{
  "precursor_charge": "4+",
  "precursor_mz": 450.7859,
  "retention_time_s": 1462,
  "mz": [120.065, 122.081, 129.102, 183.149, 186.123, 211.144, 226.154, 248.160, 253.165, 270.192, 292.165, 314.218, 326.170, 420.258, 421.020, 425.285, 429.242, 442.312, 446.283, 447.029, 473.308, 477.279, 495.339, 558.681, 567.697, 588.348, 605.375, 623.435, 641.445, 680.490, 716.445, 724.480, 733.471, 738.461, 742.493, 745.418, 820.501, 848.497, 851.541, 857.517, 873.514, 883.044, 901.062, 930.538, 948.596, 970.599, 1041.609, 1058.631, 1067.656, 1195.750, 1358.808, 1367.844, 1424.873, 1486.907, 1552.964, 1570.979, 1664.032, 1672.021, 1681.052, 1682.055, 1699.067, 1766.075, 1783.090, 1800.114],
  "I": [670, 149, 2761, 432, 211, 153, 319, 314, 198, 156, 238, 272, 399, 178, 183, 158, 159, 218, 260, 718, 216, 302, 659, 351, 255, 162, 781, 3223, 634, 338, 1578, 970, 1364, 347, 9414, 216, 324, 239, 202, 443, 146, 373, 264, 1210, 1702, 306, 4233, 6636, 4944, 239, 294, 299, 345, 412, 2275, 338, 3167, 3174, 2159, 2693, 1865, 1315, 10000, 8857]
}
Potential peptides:
* KGKKYKPLDLRPKKT, near certain, 99%
Share of listed intensity explained: 68%
Bond coverage: 13 of 14
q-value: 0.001
Source protein: Large ribosomal subunit protein uL29 (RPL35, Q3MHM7)
Protein's organism: Bos taurus
Measured neutral mass: 1799.114 Da
Identified fragments:
m/z 120.065: y1
m/z 183.149: int(PL-CO)
m/z 186.123: b2
m/z 211.144: int(PL)
m/z 226.154: int(KP)
m/z 248.160: y2
m/z 270.192: int(LR)
m/z 292.165: int(KY)
m/z 314.218: b3
m/z 326.170: int(PLD)
m/z 420.258: y7-H2O^2
m/z 425.285: b4-NH3
m/z 442.312: b4
m/z 446.283: precursor-H2O^4
m/z 473.308: y4
m/z 477.279: int(GKKY)
m/z 495.339: int(LRPK)
m/z 588.348: b5-NH3
m/z 605.375: b5
m/z 716.445: b6-NH3
m/z 724.480: y6-H2O
m/z 733.471: b6
m/z 742.493: y6
m/z 857.517: y7
m/z 970.599: y8
m/z 1041.609: b9-NH3
m/z 1058.631: b9
m/z 1067.656: y9
m/z 1195.750: y10
m/z 1358.808: y11
m/z 1424.873: b12
m/z 1486.907: y12
m/z 1552.964: b13
m/z 1664.032: b14-NH3
m/z 1672.021: y14
m/z 1681.052: b14
m/z 1682.055: b14 iso1
m/z 1800.114: precursor

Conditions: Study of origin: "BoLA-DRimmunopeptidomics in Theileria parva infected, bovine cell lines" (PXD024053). The sample was prepared from Bos taurus. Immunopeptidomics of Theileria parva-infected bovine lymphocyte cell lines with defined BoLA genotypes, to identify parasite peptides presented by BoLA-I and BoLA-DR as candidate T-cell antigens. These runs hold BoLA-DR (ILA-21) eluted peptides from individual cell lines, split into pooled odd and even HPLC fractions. Prep note: protease digestion skipped.